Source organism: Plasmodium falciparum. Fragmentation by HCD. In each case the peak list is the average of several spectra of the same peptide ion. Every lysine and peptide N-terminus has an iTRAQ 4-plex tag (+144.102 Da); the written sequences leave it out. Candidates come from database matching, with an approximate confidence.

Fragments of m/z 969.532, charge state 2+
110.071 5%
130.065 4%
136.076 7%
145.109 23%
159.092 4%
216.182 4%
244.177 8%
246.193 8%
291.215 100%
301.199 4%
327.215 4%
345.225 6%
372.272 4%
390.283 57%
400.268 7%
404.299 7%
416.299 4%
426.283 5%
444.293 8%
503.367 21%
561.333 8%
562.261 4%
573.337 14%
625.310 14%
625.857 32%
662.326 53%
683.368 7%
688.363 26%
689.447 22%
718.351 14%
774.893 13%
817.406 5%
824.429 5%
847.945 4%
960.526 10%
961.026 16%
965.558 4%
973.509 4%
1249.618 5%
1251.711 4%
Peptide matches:
  VTVEDERFEWLVK (firm)
PTMs: only the fixed ones
Monoisotopic mass: 1937.0502 Da
Matched intensity: 82%
Order not shown by the fragments: F8-E9
Interpreted peaks:
  145.109 tag ion
  159.092 imm W
  216.182 a1
  244.177 b1
  291.215 y1
  327.215 b2-H2O
  345.225 b2
  372.272 y2-H2O
  390.283 y2
  416.299 a3
  426.283 b3-H2O
  444.293 b3
  503.367 y3
  561.333 y7++
  562.261 int ERFE
  573.337 b4
  625.310 b9++
  625.857 y8++
  683.368 y9++
  688.363 b5
  689.447 y4
  718.351 b10++
  774.893 b11++
  817.406 b6
  824.429 b12++
  847.945 y12++
  960.526 parent-H2O++
  961.026 parent-NH3++
  965.558 y6
  973.509 b7
  1249.618 b9